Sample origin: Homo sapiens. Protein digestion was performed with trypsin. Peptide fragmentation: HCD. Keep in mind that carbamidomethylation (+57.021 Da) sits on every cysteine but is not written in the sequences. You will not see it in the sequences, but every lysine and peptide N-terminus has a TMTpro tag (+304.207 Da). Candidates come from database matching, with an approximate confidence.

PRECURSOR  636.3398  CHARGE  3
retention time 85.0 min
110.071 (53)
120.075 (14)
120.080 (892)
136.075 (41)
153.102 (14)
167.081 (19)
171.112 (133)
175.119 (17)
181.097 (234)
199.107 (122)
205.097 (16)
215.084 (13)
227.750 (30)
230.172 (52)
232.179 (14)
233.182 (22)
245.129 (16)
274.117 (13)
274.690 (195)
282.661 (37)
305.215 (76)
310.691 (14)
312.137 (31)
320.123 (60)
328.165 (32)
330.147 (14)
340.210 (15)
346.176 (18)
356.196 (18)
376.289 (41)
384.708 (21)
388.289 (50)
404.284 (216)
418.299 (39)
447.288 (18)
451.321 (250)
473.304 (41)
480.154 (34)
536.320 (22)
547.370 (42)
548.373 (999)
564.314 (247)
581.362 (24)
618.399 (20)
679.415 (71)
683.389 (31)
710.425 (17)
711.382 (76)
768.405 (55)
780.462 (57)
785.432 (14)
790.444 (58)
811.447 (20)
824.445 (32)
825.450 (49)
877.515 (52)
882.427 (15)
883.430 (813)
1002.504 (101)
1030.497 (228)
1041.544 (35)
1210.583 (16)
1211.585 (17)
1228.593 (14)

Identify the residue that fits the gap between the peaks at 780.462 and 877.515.
Difference 97.053, in line with proline (P) (residue mass 97.053).

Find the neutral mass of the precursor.
1905.998 Da = 3 × (m/z − 1.00728).

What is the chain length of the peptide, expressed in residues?
11 residues in total.

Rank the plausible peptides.
* VCFGDFPTMPK (99%)

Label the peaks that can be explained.
120.080 -> Imm-F, 171.112 -> int PT-CO, 181.097 -> int PT-H2O, 199.107 -> int PT, 205.097 -> int FG, 245.129 -> int FP, 274.690 -> y2^2, 305.215 -> whole tag, 312.137 -> int PTM-H2O, 320.123 -> int FGD, 328.165 -> int FPT-H2O, 330.147 -> int PTM, 340.210 -> y3^2, 346.176 -> int FPT, 376.289 -> a1, 404.284 -> b1, 451.321 -> y1, 480.154 -> int CFGD, 536.320 -> a2, 548.373 -> y2, 564.314 -> b2, 679.415 -> y3, 683.389 -> a3, 711.382 -> b3, 768.405 -> b4, 780.462 -> y4, 877.515 -> y5, 883.430 -> b5, 1002.504 -> a6, 1030.497 -> b6, 1210.583 -> b8-H2O, 1211.585 -> b8-H2O isotope, 1228.593 -> b8

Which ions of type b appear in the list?
b1, b2, b3, b4, b5, b6 and b8.